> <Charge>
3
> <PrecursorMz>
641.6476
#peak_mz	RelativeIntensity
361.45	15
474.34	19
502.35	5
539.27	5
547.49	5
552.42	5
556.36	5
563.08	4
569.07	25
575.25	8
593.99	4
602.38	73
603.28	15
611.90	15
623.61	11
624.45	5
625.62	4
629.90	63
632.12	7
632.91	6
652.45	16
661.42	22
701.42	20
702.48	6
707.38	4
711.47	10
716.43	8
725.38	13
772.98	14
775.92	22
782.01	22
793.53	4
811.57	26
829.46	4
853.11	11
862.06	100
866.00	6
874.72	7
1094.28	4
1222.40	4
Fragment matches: y3 at 474.34; b5 at 502.35; y4 at 602.38; y4 13C at 603.28; b11^2 at 611.90; b12-H2O^2 at 652.45; b12^2 at 661.42; y5 at 701.42; y11^2 at 711.47; b13-H2O^2 at 716.43; b13^2 at 725.38; b14-H2O^2 at 772.98; y12^2 at 775.92; b14^2 at 782.01; b7 at 793.53; y13^2 at 811.57; y6 at 829.46; y14-H2O^2 at 853.11; y14^2 at 862.06; b15-H2O^2 at 866.00; b11 at 1222.40
Proposed peptide: AETAEKYGEDQVQIWR (99%)
PTMs: none | Elemental formula: C84H127N23O29 | Calculated monoisotopic mass: 1921.9170 Da | Precursor mass error: +2.1 ppm | Share of listed intensity explained: 69% | Cleavages seen: 10 of 15 | From protein: Phosphoglycerate mutase (BEMITA_LOCUS7325, A0A7S5HG58) | Organism: Bemisia tabaci | Residues whose order the peaks leave open: A1-E2, K6-Y7, G8-D10, W15-R16

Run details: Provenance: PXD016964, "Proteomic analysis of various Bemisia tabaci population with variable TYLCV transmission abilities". Sample from Bemisia tabaci. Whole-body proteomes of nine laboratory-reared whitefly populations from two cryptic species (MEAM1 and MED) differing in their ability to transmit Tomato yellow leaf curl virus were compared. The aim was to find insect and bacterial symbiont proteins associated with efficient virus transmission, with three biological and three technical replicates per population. The sample: material: whole adult insects; medium: cotton seedlings. Digestion was done with trypsin. MS instrument: LTQ Orbitrap Velos. Low-resolution MS/MS; allow 0.5 m/z on fragment masses.